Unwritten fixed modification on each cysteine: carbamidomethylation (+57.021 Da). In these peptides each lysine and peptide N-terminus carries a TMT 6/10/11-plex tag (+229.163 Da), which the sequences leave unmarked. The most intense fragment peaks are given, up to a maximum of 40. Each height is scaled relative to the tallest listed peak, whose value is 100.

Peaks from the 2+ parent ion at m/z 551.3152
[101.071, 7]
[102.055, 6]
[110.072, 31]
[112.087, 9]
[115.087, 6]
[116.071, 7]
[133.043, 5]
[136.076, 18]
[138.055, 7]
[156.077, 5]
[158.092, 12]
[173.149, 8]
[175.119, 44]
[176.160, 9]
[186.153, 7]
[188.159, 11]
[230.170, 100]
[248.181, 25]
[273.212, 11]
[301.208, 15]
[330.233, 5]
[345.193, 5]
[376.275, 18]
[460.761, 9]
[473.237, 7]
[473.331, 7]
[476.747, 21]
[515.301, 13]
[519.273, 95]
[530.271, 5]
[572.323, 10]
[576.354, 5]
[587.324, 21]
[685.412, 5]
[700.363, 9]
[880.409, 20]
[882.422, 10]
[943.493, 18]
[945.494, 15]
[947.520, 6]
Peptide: AVDGLNQR (confidence 98%)
Error: +1.6 ppm | Measured neutral mass: 1100.616 Da
Identified fragments:
230.170	cleaved tag
175.119	y_1
587.324	y_5
301.208	b_1
515.301	b_3
158.092	y_1-NH3
273.212	a_1
572.323	b_4
112.087	imm R-NH3
101.071	imm Q
685.412	b_5

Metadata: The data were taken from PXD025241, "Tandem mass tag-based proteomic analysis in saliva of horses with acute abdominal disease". Species: Equus caballus. Recorded for this sample: material: saliva; mixed conditions: acute abdominal disease and healthy horses with pooled internal standard. The sample was digested using trypsin. Run on Q Exactive Plus.